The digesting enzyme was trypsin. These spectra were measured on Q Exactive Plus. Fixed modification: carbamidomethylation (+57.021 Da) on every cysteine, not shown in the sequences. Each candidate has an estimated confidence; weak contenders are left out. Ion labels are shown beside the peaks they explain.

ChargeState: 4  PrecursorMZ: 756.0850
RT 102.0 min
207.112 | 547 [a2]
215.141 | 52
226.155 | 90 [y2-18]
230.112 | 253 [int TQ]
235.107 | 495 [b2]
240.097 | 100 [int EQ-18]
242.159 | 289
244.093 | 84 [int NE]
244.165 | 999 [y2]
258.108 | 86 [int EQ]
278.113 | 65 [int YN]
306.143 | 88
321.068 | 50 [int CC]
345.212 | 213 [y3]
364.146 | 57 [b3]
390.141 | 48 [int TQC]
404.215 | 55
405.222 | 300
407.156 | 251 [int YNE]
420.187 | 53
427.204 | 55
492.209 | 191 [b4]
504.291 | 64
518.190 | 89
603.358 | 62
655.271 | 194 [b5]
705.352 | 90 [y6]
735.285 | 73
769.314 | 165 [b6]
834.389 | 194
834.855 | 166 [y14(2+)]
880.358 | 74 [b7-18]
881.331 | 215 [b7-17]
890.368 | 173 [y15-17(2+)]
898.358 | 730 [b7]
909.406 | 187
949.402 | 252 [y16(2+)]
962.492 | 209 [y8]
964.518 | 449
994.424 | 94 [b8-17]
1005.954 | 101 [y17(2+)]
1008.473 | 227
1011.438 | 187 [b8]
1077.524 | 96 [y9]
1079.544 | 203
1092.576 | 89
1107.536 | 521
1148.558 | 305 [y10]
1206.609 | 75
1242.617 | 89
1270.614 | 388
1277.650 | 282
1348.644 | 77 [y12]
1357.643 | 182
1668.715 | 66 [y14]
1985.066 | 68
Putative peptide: YAEQYNEILTQCCAEADKESCLTPK
Est. probability: 99%
Monoisotopic mass: 3020.3202 Da
Mass error: -3.1 ppm
Intensity explained: 62%
Backbone bonds with an ion: 16 of 24
Observed mass: 3020.311 Da
Specificity: one end was not made by the enzyme
Residues the ladder does not order: Y1-A2, T10-Q11, A14-E15, K18-E19, S20-L22, P24-K25